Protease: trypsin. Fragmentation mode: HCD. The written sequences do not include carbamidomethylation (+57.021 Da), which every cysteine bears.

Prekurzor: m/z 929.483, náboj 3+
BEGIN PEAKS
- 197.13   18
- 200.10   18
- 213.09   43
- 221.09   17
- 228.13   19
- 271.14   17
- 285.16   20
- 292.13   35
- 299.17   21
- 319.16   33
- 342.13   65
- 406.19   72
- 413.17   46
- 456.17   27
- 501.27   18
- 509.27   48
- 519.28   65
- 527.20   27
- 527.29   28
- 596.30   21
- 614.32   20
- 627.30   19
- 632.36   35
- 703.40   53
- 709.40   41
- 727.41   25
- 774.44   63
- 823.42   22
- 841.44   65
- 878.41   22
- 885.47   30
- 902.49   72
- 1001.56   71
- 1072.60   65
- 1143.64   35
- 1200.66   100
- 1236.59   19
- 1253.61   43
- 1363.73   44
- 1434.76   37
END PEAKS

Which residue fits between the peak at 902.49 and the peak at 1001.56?
Spacing 99.07 -> valine (V), residue mass 99.07.

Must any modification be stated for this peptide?
Modified: yes (acetylation on the N-terminus).

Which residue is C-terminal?
Lysine (K).

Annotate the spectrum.
m/z 200.10: int(QA)
m/z 213.09: int(PD)
m/z 221.09: int(YG)
m/z 228.13: int(LN)
m/z 271.14: int(QAA)
m/z 292.13: int(AYG)
m/z 299.17: int(AVQ)
m/z 319.16: y3
m/z 342.13: int(PDE)
m/z 406.19: y4
m/z 413.17: int(PDEA)
m/z 456.17: int(NPDE)
m/z 501.27: y5-H2O
m/z 509.27: b4-H2O
m/z 519.28: y5
m/z 527.29: b4
m/z 596.30: b5-H2O
m/z 614.32: b5
m/z 632.36: y6
m/z 703.40: y7
m/z 709.40: b6-H2O
m/z 774.44: y8
m/z 823.42: b7-H2O
m/z 841.44: b7
m/z 885.47: y9-NH3
m/z 902.49: y9
m/z 1001.56: y10
m/z 1072.60: y11
m/z 1143.64: y12
m/z 1200.66: y13
m/z 1236.59: b11-NH3
m/z 1253.61: b11
m/z 1363.73: y14
m/z 1434.76: y15

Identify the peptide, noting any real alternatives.
[Acetyl]-ELNKSINPDEAVAYGAAVQAAILSGDK (confidence 0.99)

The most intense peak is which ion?
Ion y13 is the peak at m/z 1200.66: the last 13 residues (GAAVQAAILSGDK), charge 1+.

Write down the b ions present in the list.
b4, b5, b7 and b11.

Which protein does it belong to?
Heat shock cognate 71 kDa protein (HSPA8, P11142), residues 358 to 384.